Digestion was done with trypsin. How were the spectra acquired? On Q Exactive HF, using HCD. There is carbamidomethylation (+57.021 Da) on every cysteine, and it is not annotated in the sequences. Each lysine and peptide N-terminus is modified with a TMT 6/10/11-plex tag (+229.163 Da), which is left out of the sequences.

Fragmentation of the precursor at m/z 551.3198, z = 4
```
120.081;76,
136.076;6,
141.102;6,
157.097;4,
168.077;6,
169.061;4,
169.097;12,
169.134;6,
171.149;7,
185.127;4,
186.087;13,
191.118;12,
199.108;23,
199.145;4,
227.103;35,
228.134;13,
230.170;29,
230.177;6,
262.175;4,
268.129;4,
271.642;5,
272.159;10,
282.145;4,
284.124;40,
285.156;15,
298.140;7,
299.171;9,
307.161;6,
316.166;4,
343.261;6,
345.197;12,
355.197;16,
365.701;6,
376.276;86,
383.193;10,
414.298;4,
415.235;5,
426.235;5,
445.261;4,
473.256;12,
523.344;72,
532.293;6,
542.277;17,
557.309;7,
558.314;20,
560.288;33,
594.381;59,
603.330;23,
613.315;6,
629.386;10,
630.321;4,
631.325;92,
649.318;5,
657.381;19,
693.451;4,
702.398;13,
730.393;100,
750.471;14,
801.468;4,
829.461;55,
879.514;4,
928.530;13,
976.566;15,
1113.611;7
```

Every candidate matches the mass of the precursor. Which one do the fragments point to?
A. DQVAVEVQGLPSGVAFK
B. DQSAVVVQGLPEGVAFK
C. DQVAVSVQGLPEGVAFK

B: DQSAVVVQGLPEGVAFK. Totals of matched b and y ions: 8 for A, 16 for B and 13 for C.

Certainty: 0.99
Peaks accounted for:
ion	m/z
y1 +K	376.28
y2 +F	523.34
y2^2+	262.18
y3 +A	594.38
y4 +V	693.45
y5 +G	750.47
y6 +E	879.51
y7 +P	976.57
b1 +D	345.20
b2 +Q	473.26
b3 +S	560.29
b4 +A	631.33
b5 +V	730.39
b6 +V	829.46
b7 +V	928.53
b9 +QG	1113.61
b3-H2O	542.28
b4-H2O	613.32
a2	445.26
a3	532.29
a4	603.33
a5	702.40
a6	801.47
GV internal	157.10
VV-CO internal	171.15
QG internal	186.09
PE-CO internal	199.11
VV internal	199.15
PE internal	227.10
VQ internal	228.13
PEG internal	284.12
VQG internal	285.16
QGL internal	299.17
PEGV internal	383.19
immonium F	120.08
cleaved tag	230.17